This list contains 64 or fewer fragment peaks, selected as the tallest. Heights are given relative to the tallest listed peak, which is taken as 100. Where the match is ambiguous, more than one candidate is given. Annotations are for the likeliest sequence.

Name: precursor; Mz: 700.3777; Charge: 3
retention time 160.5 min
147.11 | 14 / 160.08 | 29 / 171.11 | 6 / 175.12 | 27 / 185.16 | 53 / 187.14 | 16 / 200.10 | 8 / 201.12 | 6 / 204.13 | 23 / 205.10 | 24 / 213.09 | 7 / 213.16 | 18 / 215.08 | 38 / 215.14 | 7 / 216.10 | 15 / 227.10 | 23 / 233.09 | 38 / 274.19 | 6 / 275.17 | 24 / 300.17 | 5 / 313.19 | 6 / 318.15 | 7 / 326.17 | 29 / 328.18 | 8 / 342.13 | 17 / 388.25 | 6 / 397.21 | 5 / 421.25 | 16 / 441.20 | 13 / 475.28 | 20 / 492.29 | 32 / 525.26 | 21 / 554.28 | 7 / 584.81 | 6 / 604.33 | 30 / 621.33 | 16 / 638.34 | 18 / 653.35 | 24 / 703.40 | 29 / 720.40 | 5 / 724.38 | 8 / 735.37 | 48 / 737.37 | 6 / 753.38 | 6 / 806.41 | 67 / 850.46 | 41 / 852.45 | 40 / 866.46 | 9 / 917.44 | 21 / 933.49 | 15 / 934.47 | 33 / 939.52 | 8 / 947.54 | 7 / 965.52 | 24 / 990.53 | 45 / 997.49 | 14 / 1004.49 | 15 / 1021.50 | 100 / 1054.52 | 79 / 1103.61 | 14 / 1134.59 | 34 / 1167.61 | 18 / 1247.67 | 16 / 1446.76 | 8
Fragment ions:
- 171.11: internal-VA
- 175.12: y_1
- 185.16: a_2
- 200.10: internal-AQ
- 201.12: internal-LS
- 213.09: internal-DP
- 213.16: b_2
- 216.10: internal-SQ
- 227.10: internal-PE
- 274.19: y_2
- 313.19: internal-AQL
- 326.17: internal-LDP
- 342.13: internal-DPE
- 397.21: internal-PEVA
- 421.25: y_3
- 441.20: internal-DPEV
- 492.29: y_4
- 525.26: internal-PEVAQ
- 554.28: b_5
- 621.33: y_5
- 638.34: internal-PEVAQL
- 653.35: b_6
- 724.38: b_7
- 735.37: y_6
- 806.41: y_7
- 852.45: b_8
- 917.44: y_8-NH3
- 934.47: y_8
- 965.52: b_9
- 1004.49: y_9-NH3
- 1021.50: y_9
- 1134.59: y_10
- 1247.67: y_11
- 1446.76: y_13
Top hit: VLDPEVAQLLSQANEAFVR
Match probability: 99%
Lower-ranked matches: n/a
PTMs: none; Elemental formula: C93H151N25O30; Backbone bonds with an ion: 15 of 18; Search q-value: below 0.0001; Species: Saccharomyces cerevisiae; Measured neutral mass: 2098.111 Da

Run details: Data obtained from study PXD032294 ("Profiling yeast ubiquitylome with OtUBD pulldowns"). Source species: Saccharomyces cerevisiae. The sample: material: whole cell lysate, affinity pulldown eluate; medium: YPD; time: mid-exponential phase. Proteolysis was carried out with trypsin. Measurements were performed with Q Exactive as the instrument.